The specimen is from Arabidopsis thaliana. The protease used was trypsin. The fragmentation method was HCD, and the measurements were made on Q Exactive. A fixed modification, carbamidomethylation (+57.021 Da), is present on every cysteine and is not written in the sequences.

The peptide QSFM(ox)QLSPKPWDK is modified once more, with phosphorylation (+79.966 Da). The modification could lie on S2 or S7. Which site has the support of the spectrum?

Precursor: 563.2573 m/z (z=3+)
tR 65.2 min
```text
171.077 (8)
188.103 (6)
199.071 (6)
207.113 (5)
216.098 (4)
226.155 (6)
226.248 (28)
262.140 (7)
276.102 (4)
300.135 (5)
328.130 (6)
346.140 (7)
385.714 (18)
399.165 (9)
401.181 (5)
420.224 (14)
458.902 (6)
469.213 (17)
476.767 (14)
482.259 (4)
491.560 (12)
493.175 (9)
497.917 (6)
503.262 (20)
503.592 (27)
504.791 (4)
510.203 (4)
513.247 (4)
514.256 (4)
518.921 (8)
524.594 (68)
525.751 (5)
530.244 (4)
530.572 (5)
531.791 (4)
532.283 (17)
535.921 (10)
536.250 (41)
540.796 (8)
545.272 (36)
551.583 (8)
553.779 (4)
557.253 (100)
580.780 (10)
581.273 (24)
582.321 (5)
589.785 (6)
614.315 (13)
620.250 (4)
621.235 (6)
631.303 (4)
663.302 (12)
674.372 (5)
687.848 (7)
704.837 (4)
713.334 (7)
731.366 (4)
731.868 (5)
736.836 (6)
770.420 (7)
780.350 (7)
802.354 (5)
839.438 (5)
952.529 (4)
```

Assigned site S7: QSFM(ox)QLS(ph)PKPWDK. S7, not S2, is consistent with y(7)++ at 469.213, y(9)++ at 589.785 and y(10)++ at 663.302.

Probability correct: 99%
Annotation:
ion	m/z
parent-H2O+++	557.253
int. FM(ox)QL	536.250
y(4)+	545.272
y(9)-NH3++	581.273
y(6)++	385.714
y(7)++	469.213
y(8)-H3PO4++	476.767
y(7)-H3PO4++	420.224
y(10)-H3PO4++	614.315
y(10)++	663.302
y(11)+++	491.560
y(9)-H2O++	580.780
int. PWD	399.165
b(4)-NH3+	493.175
y(9)-H3PO4++	540.796
y(11)-H3PO4++	687.848
y(6)+	770.420
y(2)+	262.140
y(12)++	780.350
b(3)-NH3+	346.140
y(9)++	589.785
y(11)++	736.836
b(5)-NH3+	621.235
b(2)-NH3+	199.071
a(2)+	188.103
int. PK	226.155
y(8)++	525.751
y(7)-H3PO4+	839.438
y(12)-H3PO4++ M+1	731.868
b(4)+	510.203
y(12)-H3PO4++	731.366
y(11)-CH4SO++	704.837
int. M(ox)Q	276.102
b(5)-H2O+	620.250
y(8)-H3PO4+	952.529
b(2)+	216.098
y(10)-CH4SO++	631.303